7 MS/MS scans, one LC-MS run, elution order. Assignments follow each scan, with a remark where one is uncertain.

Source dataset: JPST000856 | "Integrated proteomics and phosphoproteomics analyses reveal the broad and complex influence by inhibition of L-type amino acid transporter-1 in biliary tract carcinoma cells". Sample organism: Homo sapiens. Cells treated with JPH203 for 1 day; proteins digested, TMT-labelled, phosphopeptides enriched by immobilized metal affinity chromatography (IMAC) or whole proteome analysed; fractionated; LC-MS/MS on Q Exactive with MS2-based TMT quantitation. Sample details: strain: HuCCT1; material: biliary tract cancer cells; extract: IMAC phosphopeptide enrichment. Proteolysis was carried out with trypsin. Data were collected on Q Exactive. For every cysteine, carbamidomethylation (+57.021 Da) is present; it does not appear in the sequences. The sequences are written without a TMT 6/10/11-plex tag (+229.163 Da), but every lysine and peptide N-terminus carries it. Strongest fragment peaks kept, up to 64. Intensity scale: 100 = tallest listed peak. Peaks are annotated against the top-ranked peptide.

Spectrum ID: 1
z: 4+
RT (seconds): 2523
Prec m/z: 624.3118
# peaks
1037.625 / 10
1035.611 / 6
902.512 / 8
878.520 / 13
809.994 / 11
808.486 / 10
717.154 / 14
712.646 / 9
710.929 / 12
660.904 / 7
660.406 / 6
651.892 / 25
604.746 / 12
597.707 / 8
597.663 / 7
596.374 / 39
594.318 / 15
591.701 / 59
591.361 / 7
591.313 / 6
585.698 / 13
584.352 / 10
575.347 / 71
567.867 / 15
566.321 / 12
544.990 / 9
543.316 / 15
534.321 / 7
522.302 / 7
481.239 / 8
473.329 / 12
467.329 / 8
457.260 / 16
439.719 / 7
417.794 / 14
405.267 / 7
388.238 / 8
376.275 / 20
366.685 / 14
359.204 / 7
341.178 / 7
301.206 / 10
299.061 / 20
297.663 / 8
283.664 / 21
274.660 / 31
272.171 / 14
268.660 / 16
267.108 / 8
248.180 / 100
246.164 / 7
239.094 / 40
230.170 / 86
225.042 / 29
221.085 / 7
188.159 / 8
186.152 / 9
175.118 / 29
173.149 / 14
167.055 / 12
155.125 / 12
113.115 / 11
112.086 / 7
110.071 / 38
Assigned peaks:
110.071,immonium H
230.170,tag ion
297.663,b4-H3PO4(2+)
301.206,b1
341.178,b5-H3PO4(2+)
376.275,y1
388.238,b2
417.794,y3(2+)
457.260,b3-H3PO4
467.329,y4(2+)
567.867,y7(2+)
594.318,b4-H3PO4
596.374,y8(2+)
651.892,y9-NH3(2+)
660.406,y9(2+)
660.904,y9(2+) iso1
710.929,y10(2+)
Peptide: ASS[Phospho]HSS[Phospho]QTQGGGSVTKK
How sure: medium, 70%
Runners-up: ASS[Phospho]HS[Phospho]SQTQGGGSVTKK [very low, 15%]
Too few site-determining ions to place the modification firmly.
Taxon: Homo sapiens
Measured neutral mass: 2493.218 Da

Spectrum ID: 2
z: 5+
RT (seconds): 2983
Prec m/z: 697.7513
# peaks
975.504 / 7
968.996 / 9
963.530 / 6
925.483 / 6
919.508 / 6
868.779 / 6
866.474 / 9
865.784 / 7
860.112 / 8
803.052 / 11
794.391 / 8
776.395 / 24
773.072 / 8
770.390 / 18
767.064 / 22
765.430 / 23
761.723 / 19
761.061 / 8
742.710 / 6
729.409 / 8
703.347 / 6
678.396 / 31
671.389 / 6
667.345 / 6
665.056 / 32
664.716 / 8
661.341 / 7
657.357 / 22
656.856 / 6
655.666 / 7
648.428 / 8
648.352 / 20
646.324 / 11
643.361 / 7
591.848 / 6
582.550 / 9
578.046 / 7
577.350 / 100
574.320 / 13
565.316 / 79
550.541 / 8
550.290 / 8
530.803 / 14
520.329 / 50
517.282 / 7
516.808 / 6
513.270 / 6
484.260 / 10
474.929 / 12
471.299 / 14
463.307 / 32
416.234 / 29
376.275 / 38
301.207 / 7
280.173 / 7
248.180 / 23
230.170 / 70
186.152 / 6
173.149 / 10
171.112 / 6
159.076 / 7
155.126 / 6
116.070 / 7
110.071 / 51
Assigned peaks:
110.071,immonium H
159.076,internal TG
230.170,tag ion
280.173,y4-H2O(2+)
301.207,b1
376.275,y1
416.234,b2
463.307,y2
517.282,b3
520.329,y3
530.803,b6(2+)
565.316,b7-H3PO4(2+)
577.350,y4
646.324,b4
657.357,b9-H3PO4(2+)
678.396,y5
703.347,b5
765.430,y6
866.474,y7
925.483,y16(2+)
963.530,y8
968.996,y17(2+)
Peptide: ADTEGKS[Phospho]PSHSSSNRPFTPPTSTGGSK
How sure: medium, 80%
Runners-up: ADTEGKSPS[Phospho]HSSSNRPFTPPTSTGGSK [very low, 20%]
Too few site-determining ions to place the modification firmly.
Taxon: Homo sapiens
Measured neutral mass: 3483.720 Da

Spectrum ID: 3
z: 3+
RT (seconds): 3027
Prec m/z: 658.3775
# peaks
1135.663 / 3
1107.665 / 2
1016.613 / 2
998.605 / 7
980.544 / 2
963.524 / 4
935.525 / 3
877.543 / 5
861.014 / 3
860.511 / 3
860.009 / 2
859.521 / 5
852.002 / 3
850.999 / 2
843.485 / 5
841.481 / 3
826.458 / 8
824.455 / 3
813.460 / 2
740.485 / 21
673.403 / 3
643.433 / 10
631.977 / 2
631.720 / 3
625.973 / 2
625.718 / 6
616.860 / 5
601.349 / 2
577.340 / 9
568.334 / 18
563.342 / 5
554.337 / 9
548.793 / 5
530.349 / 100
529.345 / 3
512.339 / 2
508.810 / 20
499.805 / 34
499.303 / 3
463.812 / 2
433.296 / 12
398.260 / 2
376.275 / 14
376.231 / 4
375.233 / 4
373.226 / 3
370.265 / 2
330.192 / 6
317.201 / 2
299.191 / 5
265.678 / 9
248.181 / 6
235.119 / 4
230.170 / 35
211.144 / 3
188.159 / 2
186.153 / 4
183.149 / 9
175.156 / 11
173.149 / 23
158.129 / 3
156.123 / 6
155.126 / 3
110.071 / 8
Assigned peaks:
110.071,immonium H
183.149,internal PL-CO
211.144,internal PL
230.170,tag ion
235.119,internal HP
265.678,y3(2+)
376.275,y1
398.260,b2-H3PO4
433.296,y2
499.805,b5-H3PO4(2+)
512.339,y3-H2O
530.349,y3
548.793,b5(2+)
568.334,b6-H3PO4(2+)
601.349,internal KQD
616.860,b7-H3PO4(2+)
625.718,p-H3PO4(3+)
643.433,y4
673.403,b8-H3PO4(2+)
740.485,y5
860.511,y6-NH3
877.543,y6
998.605,b5-H3PO4
1135.663,b6-H3PO4
Peptide: S[Phospho]VKQDHPLPGK
How sure: high, 99%
Runners-up: none in contention
Formula: C77[13C]12H149N19[15N]3O25P
Share of listed intensity explained: 63%
Taxon: Homo sapiens
Measured neutral mass: 1972.111 Da

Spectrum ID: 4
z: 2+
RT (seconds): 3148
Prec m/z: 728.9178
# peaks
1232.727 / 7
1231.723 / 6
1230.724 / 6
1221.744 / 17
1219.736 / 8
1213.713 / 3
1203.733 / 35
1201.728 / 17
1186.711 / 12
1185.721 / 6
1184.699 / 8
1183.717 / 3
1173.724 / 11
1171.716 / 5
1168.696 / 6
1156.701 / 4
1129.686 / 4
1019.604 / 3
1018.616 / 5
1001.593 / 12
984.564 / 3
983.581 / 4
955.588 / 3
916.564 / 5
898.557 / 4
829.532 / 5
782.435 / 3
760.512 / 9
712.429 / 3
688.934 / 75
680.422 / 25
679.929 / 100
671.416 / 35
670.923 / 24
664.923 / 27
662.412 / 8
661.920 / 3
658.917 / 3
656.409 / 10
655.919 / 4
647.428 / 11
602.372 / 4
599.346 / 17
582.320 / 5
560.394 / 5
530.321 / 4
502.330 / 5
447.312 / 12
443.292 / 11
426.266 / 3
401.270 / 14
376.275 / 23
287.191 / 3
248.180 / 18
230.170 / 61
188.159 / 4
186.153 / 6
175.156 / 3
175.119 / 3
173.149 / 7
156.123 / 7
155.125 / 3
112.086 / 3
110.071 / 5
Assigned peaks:
112.086,immonium R-NH3
230.170,tag ion
287.191,b1
376.275,y1
426.266,b2-NH3
443.292,b2
447.312,y2
502.330,a3
530.321,b3
560.394,y3
599.346,b4-H3PO4
647.428,y4
679.929,p-H3PO4(2+)
712.429,b5-H3PO4
760.512,y5
829.532,y6-H3PO4
916.564,y7-H3PO4
983.581,b8-H3PO4
Peptide: GRSS[Phospho]LSLAK
How sure: high, 98%
Runners-up: none in contention
Formula: C54[13C]8H112N15[15N]2O20P
Share of listed intensity explained: 37%
Taxon: Homo sapiens
Measured neutral mass: 1455.821 Da

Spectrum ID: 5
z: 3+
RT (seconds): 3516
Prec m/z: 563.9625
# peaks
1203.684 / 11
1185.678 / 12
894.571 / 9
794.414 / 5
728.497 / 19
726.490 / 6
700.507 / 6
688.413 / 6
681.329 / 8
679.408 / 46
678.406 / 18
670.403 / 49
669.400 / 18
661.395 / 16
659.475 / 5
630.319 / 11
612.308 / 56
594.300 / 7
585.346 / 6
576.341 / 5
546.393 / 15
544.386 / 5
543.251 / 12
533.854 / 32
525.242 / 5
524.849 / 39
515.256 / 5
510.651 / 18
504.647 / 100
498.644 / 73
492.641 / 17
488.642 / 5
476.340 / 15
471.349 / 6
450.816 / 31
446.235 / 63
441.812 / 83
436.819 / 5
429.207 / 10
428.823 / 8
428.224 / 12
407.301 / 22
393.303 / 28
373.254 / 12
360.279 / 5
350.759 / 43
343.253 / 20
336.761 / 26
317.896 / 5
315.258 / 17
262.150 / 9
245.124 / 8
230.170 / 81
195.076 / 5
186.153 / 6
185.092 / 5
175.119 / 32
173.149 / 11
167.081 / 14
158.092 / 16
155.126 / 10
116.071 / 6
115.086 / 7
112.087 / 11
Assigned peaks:
112.087,immonium R-NH3
158.092,y1-NH3
175.119,y1
230.170,tag ion
245.124,y2-NH3
262.150,y2
315.258,a1
343.253,b1
350.759,b2(2+)
407.301,b3(2+)
428.224,y4-H2O
429.207,y4-NH3
441.812,b4-H3PO4(2+)
446.235,y4
515.256,y5-H3PO4
612.308,y6-H3PO4
700.507,b2
Peptide: LKLS[Phospho]PS[Phospho]PSSR
How sure: high, 98%
Runners-up: none in contention
Formula: C62[13C]8H124N16[15N]2O25P2
Share of listed intensity explained: 39%
Measured neutral mass: 1688.866 Da

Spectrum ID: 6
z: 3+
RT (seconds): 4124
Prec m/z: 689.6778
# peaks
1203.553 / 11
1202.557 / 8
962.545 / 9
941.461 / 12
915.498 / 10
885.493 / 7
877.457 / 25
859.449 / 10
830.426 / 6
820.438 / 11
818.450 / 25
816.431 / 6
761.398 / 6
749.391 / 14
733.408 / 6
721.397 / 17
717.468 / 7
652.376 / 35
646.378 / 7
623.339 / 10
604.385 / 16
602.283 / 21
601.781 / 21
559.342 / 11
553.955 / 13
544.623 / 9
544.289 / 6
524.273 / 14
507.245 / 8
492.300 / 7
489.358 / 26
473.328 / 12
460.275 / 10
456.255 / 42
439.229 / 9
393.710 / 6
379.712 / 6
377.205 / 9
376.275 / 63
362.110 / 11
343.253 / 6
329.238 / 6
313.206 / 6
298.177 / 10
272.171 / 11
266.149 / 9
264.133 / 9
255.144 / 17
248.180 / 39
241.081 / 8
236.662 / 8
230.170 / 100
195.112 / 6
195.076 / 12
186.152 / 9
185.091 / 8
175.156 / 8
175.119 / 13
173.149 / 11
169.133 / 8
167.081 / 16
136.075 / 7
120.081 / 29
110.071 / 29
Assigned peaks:
120.081,immonium F
175.119,y1
230.170,tag ion
255.144,y2-NH3
272.171,y2
362.110,internal PPS[Phospho]
377.205,b1
439.229,y4-NH3
456.255,y4
460.275,b2-CH4SO
507.245,y9(2+)
524.273,b2
559.342,b3-CH4SO
623.339,b3
646.378,b4-CH4SO
652.376,y6
721.397,y7-H3PO4
733.408,b5-CH4SO
818.450,y8-H3PO4
820.438,b6-CH4SO
877.457,b7-CH4SO
915.498,y9-H3PO4
941.461,b7
Peptide: M[Oxidation]FVSSSGLPPS[Phospho]PVPSPR
How sure: high, 99%
Runners-up: none in contention
Formula: C86[13C]4H145N21[15N]O29PS
Share of listed intensity explained: 47%
Taxon: Homo sapiens
Measured neutral mass: 2066.012 Da

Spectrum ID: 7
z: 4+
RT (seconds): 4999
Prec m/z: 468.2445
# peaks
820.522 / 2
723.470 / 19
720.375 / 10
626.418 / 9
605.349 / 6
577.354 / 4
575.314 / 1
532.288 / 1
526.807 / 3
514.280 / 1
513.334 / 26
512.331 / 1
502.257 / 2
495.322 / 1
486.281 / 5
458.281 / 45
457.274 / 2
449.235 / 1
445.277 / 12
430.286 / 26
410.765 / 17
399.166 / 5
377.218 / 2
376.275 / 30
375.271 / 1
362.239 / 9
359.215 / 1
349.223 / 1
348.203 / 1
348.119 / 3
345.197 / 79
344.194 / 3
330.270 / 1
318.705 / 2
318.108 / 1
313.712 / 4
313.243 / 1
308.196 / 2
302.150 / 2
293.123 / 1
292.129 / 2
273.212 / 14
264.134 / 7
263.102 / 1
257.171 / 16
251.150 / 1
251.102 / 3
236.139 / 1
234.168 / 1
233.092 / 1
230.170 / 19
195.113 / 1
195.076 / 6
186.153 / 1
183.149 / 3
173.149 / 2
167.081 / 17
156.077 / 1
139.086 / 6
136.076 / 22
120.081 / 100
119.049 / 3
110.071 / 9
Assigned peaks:
110.071,immonium H
120.081,immonium F
136.076,immonium Y
195.113,internal PP
230.170,tag ion
251.150,internal LH
257.171,y2(2+)
263.102,internal FD
308.196,internal PPL
313.712,y3(2+)
345.197,b1
348.203,internal PLH
362.239,y4(2+)
376.275,y1
410.765,y5(2+)
430.286,a2
445.277,y6-H3PO4(2+)
458.281,b2
495.322,y2-H2O
513.334,y2
526.807,y7-H3PO4(2+)
577.354,a3
605.349,b3
626.418,y3
720.375,b4
723.470,y4
820.522,y5
Peptide: DLFDYS[Phospho]PPLHK
How sure: high, 99%
Runners-up: none in contention
Formula: C79[13C]8H131N16[15N]2O25P
Share of listed intensity explained: 81%
Taxon: Homo sapiens
Measured neutral mass: 1868.949 Da